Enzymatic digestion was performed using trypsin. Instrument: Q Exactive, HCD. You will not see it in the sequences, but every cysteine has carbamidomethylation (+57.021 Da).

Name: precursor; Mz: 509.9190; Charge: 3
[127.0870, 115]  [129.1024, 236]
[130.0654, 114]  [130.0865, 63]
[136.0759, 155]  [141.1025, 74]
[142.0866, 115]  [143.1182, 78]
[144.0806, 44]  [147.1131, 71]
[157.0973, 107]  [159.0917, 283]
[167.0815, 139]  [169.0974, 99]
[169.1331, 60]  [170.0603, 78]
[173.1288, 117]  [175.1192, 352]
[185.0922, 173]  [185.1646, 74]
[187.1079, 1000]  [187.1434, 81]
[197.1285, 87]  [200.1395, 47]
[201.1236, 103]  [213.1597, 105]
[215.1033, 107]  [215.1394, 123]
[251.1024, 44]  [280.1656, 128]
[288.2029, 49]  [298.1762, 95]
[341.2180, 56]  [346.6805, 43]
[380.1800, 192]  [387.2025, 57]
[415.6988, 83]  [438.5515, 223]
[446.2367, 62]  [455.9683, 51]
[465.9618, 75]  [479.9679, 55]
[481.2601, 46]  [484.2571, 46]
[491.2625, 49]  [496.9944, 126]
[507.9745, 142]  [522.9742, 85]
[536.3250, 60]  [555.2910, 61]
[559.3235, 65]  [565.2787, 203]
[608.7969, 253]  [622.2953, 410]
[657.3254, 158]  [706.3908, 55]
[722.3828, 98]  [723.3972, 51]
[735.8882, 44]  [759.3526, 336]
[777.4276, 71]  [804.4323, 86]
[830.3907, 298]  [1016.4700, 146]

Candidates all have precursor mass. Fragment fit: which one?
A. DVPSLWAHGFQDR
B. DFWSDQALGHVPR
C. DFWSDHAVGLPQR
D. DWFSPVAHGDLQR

DVPSLWAHGFQDR, option A. b and y ions with a match: 11 for A, 1 for B, 1 for C and 1 for D.

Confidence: 0.99
Annotation: 187.11: a2 | 622.30: y5 | 175.12: y1 | 759.35: y6 | 830.39: y7 | 159.09: imm W | 608.80: y10^2 | 438.55: y11^3 | 565.28: y4 | 380.18: y6^2 | 185.09: internal-PS | 657.33: y11^2 | 1016.47: y8 | 167.08: internal-PS-H2O | 280.17: internal-PSL-H2O | 173.13: internal-SL-CO | 215.10: b2 | 157.10: internal-PS-CO | 201.12: internal-SL | 298.18: internal-PSL | 197.13: internal-VP | 415.70: y7^2 | 555.29: internal-PSLWA | 169.13: internal-VP-CO | 387.20: internal-SLW | 484.26: internal-PSLW